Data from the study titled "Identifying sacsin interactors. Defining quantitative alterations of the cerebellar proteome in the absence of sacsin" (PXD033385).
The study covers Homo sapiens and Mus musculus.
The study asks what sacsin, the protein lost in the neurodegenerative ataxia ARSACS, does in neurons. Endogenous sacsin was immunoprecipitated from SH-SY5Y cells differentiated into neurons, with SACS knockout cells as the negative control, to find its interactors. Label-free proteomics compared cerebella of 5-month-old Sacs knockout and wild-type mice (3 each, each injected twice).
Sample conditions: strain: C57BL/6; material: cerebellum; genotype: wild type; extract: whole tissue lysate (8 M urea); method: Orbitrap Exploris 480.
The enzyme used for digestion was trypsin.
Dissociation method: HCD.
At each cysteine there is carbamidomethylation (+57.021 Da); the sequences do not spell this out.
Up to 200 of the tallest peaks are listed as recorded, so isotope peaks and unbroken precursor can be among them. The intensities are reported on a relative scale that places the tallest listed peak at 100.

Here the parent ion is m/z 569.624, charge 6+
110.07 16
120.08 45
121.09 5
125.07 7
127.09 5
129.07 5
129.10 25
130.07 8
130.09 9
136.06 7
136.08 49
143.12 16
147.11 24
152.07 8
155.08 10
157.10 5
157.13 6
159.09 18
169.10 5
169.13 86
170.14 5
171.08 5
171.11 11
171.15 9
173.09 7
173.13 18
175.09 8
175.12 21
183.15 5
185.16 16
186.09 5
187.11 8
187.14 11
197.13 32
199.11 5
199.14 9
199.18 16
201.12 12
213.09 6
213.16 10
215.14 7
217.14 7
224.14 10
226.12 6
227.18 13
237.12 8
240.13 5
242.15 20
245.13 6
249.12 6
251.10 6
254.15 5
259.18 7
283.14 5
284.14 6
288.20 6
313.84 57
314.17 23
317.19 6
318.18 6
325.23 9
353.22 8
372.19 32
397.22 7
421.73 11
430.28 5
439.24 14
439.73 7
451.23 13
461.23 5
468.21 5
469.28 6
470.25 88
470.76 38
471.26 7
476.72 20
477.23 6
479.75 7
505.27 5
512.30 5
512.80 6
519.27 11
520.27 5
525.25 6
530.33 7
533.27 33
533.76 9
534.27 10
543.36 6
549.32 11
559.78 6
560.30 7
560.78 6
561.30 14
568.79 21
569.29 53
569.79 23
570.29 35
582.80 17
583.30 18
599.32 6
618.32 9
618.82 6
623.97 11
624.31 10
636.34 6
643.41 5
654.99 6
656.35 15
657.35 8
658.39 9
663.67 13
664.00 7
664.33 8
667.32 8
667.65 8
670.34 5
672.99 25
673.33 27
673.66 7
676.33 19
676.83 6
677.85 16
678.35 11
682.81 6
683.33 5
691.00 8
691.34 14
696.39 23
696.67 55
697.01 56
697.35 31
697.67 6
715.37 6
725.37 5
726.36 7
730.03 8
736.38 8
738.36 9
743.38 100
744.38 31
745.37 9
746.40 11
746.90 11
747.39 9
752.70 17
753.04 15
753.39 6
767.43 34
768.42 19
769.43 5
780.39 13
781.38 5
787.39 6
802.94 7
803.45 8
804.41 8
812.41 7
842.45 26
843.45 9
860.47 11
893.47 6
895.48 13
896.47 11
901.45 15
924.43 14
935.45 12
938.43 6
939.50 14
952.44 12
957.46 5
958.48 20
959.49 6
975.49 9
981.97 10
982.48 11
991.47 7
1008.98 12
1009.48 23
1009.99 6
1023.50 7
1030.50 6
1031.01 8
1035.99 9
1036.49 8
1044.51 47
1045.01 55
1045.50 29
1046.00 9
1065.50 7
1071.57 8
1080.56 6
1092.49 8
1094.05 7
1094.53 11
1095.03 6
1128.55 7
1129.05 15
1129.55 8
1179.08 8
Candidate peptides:
1. WTNHRGAEIVADTFRDFAVSTVPVSGSSHLR (90%)
Mods: none | Elemental formula: C150H230N46O46 | Intensity explained: 54% | Bonds covered: 17 of 30 | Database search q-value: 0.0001 | Protein: Putative hydrolase DDAH2 (Ddah2, Q99LD8) | Residues: 143-173 | Taxon: Mus musculus | Neutral mass: 3411.700 Da
Identified fragments: 110.07 immonium H | 120.08 immonium F | 121.09 immonium F 13C | 129.07 int. GA | 143.12 int. VA-CO | 159.09 immonium W | 169.10 int. VS-H2O | 169.13 int. VP-CO | 170.14 int. VP-CO 13C | 171.11 int. VA | 173.13 int. TV-CO | 175.12 y(1)+ | 185.16 int. IV-CO | 187.11 int. VS | 197.13 int. VP | 201.12 int. TV | 213.16 int. IV | 249.12 int. TF | 288.20 y(2)+ | 313.84 y(9)+++ | 314.17 int. AEI | 318.18 int. FAV | 372.19 y(7)++ | 421.73 y(8)++ | 468.21 b(8)-NH3++ | 470.25 y(9)++ | 470.76 y(9)++ 13C | 471.26 y(9)++ 13C2 | 476.72 b(8)++ | 477.23 b(8)++ 13C | 512.30 y(4)+ | 533.27 b(9)++ | 533.76 b(9)++ 13C | 561.30 y(11)-H2O++ | 582.80 b(10)++ | 583.30 b(10)++ 13C | 599.32 y(5)+ | 618.32 b(11)++ | 618.82 b(11)++ 13C | 623.97 b(16)+++ | 624.31 b(16)+++ 13C | 656.35 y(6)+ | 657.35 y(6)+ 13C | 667.32 b(12)-NH3++ | 672.99 b(17)+++ | 673.33 b(17)+++ 13C | 673.66 b(17)+++ 13C2 | 696.67 b(18)+++ | 697.01 b(18)+++ 13C | 697.35 b(18)+++ 13C2 | 697.67 b(18)+++ 13C3 | 725.37 y(7)-H2O+ | 726.36 b(13)++ | 743.38 y(7)+ | 744.38 y(7)+ 13C | 842.45 y(8)+ | 843.45 y(8)+ 13C | 935.45 b(16)++ | 939.50 y(9)+ | 952.44 b(8)+ | 1008.98 b(17)++ | 1009.48 b(17)++ 13C | 1009.99 b(17)++ 13C2 | 1035.99 b(18)-NH3++ | 1036.49 b(18)-NH3++ 13C | 1044.51 b(18)++ | 1045.01 b(18)++ 13C | 1045.50 b(18)++ 13C2 | 1046.00 b(18)++ 13C3 | 1080.56 y(20)-H2O++ | 1094.05 b(19)++ | 1128.55 b(20)-H2O++ | 1129.05 b(20)-NH3++ | 1129.55 b(20)-NH3++ 13C | 1179.08 b(21)-H2O++